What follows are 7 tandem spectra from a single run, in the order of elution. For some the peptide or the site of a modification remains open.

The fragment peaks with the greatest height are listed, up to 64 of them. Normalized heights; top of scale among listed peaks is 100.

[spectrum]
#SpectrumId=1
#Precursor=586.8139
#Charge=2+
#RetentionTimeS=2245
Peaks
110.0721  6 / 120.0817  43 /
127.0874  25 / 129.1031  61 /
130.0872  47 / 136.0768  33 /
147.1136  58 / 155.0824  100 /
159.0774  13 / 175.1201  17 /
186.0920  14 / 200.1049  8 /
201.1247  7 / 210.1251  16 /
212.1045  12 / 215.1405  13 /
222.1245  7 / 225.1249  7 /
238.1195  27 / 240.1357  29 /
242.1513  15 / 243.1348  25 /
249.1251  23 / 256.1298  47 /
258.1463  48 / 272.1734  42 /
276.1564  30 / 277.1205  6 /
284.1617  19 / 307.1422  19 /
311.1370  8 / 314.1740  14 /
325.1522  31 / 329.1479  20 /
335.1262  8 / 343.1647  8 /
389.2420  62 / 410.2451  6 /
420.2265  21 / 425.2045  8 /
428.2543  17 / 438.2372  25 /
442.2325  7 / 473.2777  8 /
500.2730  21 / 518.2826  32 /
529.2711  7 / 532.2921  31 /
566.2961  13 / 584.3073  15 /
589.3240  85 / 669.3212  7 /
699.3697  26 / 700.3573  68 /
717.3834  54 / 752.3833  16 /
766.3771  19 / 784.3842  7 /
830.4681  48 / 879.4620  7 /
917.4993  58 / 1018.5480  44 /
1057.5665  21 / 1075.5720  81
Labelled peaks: y(1) at 147.1136; y(2) at 276.1564; y(3) at 389.2420; y(4) at 518.2826; y(5) at 589.3240; y(6) at 717.3834; y(7) at 830.4681; y(8) at 917.4993; y(9) at 1018.5480; y(10) at 1075.5720; b(2) at 155.0824; b(3) at 256.1298; b(4) at 343.1647; b(6) at 584.3073; b(8) at 784.3842; y(1)-H2O at 129.1031; y(1)-NH3 at 130.0872; y(2)-H2O at 258.1463; y(4)-H2O at 500.2730; y(6)-H2O at 699.3697; y(6)-NH3 at 700.3573; y(10)-H2O at 1057.5665; b(3)-H2O at 238.1195; b(4)-H2O at 325.1522; b(5)-H2O at 438.2372; b(6)-H2O at 566.2961; b(8)-H2O at 766.3771; b(9)-H2O at 879.4620; a(2) at 127.0874; int(GT) at 159.0774; int(QA) at 200.1049; int(SL) at 201.1247; int(EL-CO) at 215.1405; int(EL-H2O) at 225.1249; int(LQ) at 242.1513; int(EL) at 243.1348; int(QAE-H2O) at 311.1370; int(AEL) at 314.1740; int(QAE) at 329.1479; int(LQAE) at 442.2325
Best match: PGTSLQAELEK
Assignment confidence: 99%
Molecular formula: C50H85N13O19
Monoisotopic mass: 1171.6085 Da
Intensity explained: 76%
Backbone bonds with an ion: 10 of 10
Residues the ladder does not order: none

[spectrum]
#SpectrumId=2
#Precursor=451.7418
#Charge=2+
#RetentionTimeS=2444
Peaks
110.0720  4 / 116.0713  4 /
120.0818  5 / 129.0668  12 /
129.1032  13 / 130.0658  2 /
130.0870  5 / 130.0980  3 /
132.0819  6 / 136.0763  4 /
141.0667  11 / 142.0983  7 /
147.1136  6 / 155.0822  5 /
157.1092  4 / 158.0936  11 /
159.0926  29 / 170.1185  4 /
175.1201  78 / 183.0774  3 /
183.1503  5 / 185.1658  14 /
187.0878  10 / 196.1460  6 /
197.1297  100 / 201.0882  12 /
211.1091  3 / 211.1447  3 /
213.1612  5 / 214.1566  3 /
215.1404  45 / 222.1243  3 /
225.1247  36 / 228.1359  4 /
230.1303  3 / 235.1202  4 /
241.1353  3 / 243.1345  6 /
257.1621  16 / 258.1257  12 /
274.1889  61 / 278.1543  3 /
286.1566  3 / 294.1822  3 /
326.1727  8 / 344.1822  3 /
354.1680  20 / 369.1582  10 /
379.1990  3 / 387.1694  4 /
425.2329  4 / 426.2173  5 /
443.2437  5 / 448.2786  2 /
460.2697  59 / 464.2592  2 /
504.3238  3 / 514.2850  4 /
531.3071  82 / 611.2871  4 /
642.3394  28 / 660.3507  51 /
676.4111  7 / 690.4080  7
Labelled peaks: y(1) at 175.1201; y(2) at 274.1889; y(3) at 460.2697; y(4) at 531.3071; y(5) at 660.3507; b(2) at 243.1345; y(1)-H2O at 157.1092; y(1)-NH3 at 158.0936; y(2)-NH3 at 257.1621; y(3)-NH3 at 443.2437; y(4)-NH3 at 514.2850; b(2)-H2O at 225.1247; b(3)-H2O at 354.1680; b(5)-H2O at 611.2871; a(2) at 215.1404; a(3) at 344.1822; int(Q(deam)A) at 201.0882; int(AW-CO) at 230.1303; int(AW) at 258.1257; int(WV) at 286.1566; int(Q(deam)AW) at 387.1694; immonium W at 159.0926
Best match: ELQ(deam)AWVR
Assignment confidence: 70%
Alternative assignments: EIQ(deam)AWVR, probability 30%
These differ only by I and L, which have the same mass.

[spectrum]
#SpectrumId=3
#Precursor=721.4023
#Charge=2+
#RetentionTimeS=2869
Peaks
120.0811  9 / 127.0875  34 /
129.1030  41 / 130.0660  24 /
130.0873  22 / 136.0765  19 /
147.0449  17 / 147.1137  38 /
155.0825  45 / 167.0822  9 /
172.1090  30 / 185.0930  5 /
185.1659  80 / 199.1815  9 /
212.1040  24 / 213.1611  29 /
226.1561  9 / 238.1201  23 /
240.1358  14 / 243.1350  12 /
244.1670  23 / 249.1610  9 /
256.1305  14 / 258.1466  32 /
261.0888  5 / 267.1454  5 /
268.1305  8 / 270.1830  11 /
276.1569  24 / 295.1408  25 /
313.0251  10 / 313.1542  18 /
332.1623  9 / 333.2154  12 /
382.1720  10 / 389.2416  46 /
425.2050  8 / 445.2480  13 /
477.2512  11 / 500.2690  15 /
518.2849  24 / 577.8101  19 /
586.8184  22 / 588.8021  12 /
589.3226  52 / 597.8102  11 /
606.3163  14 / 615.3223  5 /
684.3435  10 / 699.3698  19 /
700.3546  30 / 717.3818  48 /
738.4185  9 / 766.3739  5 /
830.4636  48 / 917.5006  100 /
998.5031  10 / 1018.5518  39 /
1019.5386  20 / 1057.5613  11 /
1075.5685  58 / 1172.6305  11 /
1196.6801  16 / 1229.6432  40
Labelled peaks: y(1) at 147.1137; y(2) at 276.1569; y(3) at 389.2416; y(4) at 518.2849; y(5) at 589.3226; y(6) at 717.3818; y(7) at 830.4636; y(8) at 917.5006; y(9) at 1018.5518; y(10) at 1075.5685; y(11) at 1172.6305; y(11)²⁺ at 586.8184; y(12) at 1229.6432; y(12)²⁺ at 615.3223; b(2) at 213.1611; b(3) at 270.1830; y(1)-H2O at 129.1030; y(1)-NH3 at 130.0873; y(2)-H2O at 258.1466; y(4)-H2O at 500.2690; y(6)-H2O at 699.3698; y(6)-NH3 at 700.3546; y(10)-H2O at 1057.5613; y(11)-H2O²⁺ at 577.8101; y(12)-H2O²⁺ at 606.3163; a(2) at 185.1659; int(GP-CO) at 127.0875; int(GP) at 155.0825; int(GPG) at 212.1040; int(PGT-H2O) at 238.1201; int(EL) at 243.1350; int(PGT) at 256.1305; int(GPGT) at 313.1542
Best match: VLGPGTSLQAELEK
Assignment confidence: 99%
Molecular formula: C63H108N16O22
Monoisotopic mass: 1440.7824 Da
Intensity explained: 73%
Backbone bonds with an ion: 12 of 13
Residues the ladder does not order: V1-L2

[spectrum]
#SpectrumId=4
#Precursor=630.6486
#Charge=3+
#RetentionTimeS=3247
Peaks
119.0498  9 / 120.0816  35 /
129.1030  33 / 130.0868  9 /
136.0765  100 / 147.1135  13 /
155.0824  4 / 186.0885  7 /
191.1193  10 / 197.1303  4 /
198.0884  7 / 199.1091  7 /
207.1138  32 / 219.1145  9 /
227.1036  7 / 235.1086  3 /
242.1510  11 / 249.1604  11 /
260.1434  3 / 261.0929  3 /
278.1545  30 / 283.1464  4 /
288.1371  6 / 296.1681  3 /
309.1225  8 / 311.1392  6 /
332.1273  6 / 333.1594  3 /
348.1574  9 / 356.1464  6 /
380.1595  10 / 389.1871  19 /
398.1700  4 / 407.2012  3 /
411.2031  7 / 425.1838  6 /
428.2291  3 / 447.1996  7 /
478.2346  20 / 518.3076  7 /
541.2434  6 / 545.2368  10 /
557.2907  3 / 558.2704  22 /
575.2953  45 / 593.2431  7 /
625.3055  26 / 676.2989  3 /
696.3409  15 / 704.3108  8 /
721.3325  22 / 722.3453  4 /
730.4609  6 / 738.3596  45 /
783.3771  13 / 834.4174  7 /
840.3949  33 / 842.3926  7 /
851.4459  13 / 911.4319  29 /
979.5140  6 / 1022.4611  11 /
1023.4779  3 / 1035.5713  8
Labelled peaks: y(1) at 147.1135; y(2) at 278.1545; y(3) at 407.2012; y(4) at 478.2346; y(5) at 625.3055; y(6) at 696.3409; y(7) at 783.3771; y(8) at 840.3949; y(9) at 911.4319; b(4) at 428.2291; b(5) at 575.2953; b(6) at 738.3596; b(7) at 851.4459; y(1)-H2O at 129.1030; y(1)-NH3 at 130.0868; y(2)-H2O at 260.1434; y(3)-H2O at 389.1871; y(10)-NH3 at 1022.4611; b(4)-NH3 at 411.2031; b(5)-H2O at 557.2907; b(5)-NH3 at 558.2704; b(6)-NH3 at 721.3325; b(7)-NH3 at 834.4174; int(NA) at 186.0885; int(AF-CO) at 191.1193; int(AF) at 219.1145; int(LQ) at 242.1510; int(EM) at 261.0929; int(FY-CO) at 283.1464; int(FY) at 311.1392; int(AEM) at 332.1273; int(ANF) at 333.1594; int(FAE) at 348.1574; int(NFY) at 425.1838; int(NANF) at 447.1996; immonium F at 120.0816; immonium Y at 136.0765
Best match: KNANFYLQAGSAFAEMK
Assignment confidence: 99%
Molecular formula: C85H128N22O25S
Monoisotopic mass: 1888.9142 Da
Intensity explained: 77%
Backbone bonds with an ion: 13 of 16
Residues the ladder does not order: K1-N4

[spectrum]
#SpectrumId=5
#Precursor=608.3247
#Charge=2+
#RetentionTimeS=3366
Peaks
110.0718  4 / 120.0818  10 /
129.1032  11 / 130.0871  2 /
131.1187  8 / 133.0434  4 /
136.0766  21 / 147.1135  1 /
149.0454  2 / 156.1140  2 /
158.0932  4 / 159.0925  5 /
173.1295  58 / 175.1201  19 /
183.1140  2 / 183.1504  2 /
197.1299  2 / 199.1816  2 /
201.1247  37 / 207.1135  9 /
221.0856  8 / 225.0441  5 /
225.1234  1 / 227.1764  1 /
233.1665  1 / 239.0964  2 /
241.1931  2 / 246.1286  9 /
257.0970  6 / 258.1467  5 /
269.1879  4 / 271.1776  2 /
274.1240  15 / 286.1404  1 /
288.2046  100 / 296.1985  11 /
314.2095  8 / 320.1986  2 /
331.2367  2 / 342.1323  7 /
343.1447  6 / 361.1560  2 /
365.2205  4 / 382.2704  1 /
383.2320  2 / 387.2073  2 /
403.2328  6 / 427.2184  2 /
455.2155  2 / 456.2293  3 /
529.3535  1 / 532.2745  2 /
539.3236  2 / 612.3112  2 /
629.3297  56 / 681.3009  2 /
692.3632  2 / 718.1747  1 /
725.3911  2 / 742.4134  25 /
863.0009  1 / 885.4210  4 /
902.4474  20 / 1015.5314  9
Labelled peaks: y(1) at 175.1201; y(2) at 288.2046; y(3) at 403.2328; y(4) at 532.2745; y(5) at 629.3297; y(6) at 742.4134; y(7) at 902.4474; y(8) at 1015.5314; b(2) at 201.1247; b(3) at 314.2095; y(1)-NH3 at 158.0932; y(2)-NH3 at 271.1776; y(6)-NH3 at 725.3911; y(7)-NH3 at 885.4210; b(2)-H2O at 183.1140; b(3)-H2O at 296.1985; b(4)-H2O at 456.2293; a(2) at 173.1295; int(LL-CO) at 199.1816; int(LL) at 227.1764; int(LC(cam)-CO) at 246.1286; int(LC(cam)) at 274.1240; int(PED) at 342.1323; int(LLC(cam)) at 387.2073; int(LPED) at 455.2155; immonium C(cam) at 133.0434
Best match: SLLC(cam)LPEDIR
Assignment confidence: 99%
Molecular formula: C52H90N14O17S
Monoisotopic mass: 1214.6329 Da
Intensity explained: 73%
Backbone bonds with an ion: 8 of 9
Residues the ladder does not order: S1-L2

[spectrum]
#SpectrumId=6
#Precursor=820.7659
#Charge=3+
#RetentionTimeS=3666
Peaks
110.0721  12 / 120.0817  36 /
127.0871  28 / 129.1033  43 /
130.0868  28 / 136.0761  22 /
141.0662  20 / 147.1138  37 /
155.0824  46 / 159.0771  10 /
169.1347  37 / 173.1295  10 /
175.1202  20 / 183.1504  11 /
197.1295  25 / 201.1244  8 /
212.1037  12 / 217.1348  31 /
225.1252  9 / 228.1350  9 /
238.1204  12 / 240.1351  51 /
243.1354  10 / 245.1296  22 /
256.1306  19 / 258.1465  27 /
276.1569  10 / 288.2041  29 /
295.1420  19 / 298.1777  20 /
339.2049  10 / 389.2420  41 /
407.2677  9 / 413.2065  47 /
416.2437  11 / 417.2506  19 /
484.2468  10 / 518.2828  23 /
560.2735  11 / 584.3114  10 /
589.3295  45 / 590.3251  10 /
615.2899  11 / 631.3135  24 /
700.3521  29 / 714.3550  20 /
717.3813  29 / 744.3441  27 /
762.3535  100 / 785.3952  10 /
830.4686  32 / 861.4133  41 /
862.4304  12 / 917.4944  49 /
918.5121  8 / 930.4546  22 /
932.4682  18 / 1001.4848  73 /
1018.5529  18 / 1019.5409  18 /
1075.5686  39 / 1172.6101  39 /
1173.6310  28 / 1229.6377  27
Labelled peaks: y(1) at 147.1138; y(2) at 276.1569; y(3) at 389.2420; y(4) at 518.2828; y(5) at 589.3295; y(6) at 717.3813; y(7) at 830.4686; y(8) at 917.4944; y(9) at 1018.5529; y(10) at 1075.5686; y(11) at 1172.6101; y(12) at 1229.6377; b(2) at 245.1296; b(5) at 560.2735; b(6) at 631.3135; b(7) at 762.3535; b(8) at 861.4133; b(9) at 932.4682; y(1)-H2O at 129.1033; y(1)-NH3 at 130.0868; y(2)-H2O at 258.1465; y(6)-NH3 at 700.3521; b(7)-H2O at 744.3441; b(10)-H2O at 1001.4848; a(2) at 217.1348; int(GP-CO) at 127.0871; int(AS-H2O) at 141.0662; int(GP) at 155.0824; int(AS) at 159.0771; int(PV-CO) at 169.1347; int(VT-CO) at 173.1295; int(PV) at 197.1295; int(VT) at 201.1244; int(GPG) at 212.1037; int(EL-H2O) at 225.1252; int(PGT-H2O) at 238.1204; int(EL) at 243.1354; int(PGT) at 256.1306; int(PVT) at 298.1777; int(PVTD) at 413.2065; int(PGTSLQ) at 584.3114; immonium F at 120.0817
Best match: FPVTDAMVASVLGPGTSLQAELEK
Assignment confidence: 99%
Molecular formula: C109H178N26O36S
Monoisotopic mass: 2459.2618 Da
Intensity explained: 77%
Backbone bonds with an ion: 18 of 23
Residues the ladder does not order: F1-P2, V3-D5, S10-L12

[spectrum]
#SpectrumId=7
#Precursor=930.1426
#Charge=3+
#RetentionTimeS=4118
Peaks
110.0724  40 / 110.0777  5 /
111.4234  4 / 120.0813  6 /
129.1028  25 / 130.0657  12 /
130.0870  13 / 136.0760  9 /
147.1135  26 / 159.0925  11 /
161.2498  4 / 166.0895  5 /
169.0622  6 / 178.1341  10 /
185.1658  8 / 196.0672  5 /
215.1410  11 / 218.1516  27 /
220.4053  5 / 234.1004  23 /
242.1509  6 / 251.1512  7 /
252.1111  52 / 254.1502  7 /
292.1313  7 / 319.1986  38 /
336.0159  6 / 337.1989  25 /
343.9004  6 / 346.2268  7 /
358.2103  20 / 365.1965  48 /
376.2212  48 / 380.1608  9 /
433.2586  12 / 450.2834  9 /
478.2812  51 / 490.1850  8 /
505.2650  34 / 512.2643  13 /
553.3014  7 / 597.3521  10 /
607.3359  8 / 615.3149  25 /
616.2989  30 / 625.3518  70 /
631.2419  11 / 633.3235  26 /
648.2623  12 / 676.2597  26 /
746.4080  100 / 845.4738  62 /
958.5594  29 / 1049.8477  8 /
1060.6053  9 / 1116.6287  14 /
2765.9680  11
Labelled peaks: y(1) at 147.1135; y(2) at 218.1516; y(3) at 319.1986; y(4) at 376.2212; y(5) at 505.2650; y(6) at 633.3235; y(7) at 746.4080; y(8) at 845.4738; y(9) at 958.5594; y(11) at 1116.6287; y(1)-H2O at 129.1028; y(1)-NH3 at 130.0870; y(4)-H2O at 358.2103; y(6)-H2O at 615.3149; y(6)-NH3 at 616.2989; y(7)-NH3²⁺ at 365.1965; int(TL) at 215.1410; int(LQ) at 242.1509; int(HL) at 251.1512; int(YQ) at 292.1313; immonium H at 110.0724; immonium F at 120.0813; immonium Y at 136.0760; immonium W at 159.0925
Best match: GHLLFPC(cam)YQWLEGAGTLVLQEGTAK
Assignment confidence: 90%
Molecular formula: C128H194N32O36S
Monoisotopic mass: 2787.4054 Da
Intensity explained: 59%
Backbone bonds with an ion: 10 of 24
Residues the ladder does not order: G1-A14, G15-T16

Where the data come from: This sample is of Homo sapiens origin. Fragmented by HCD.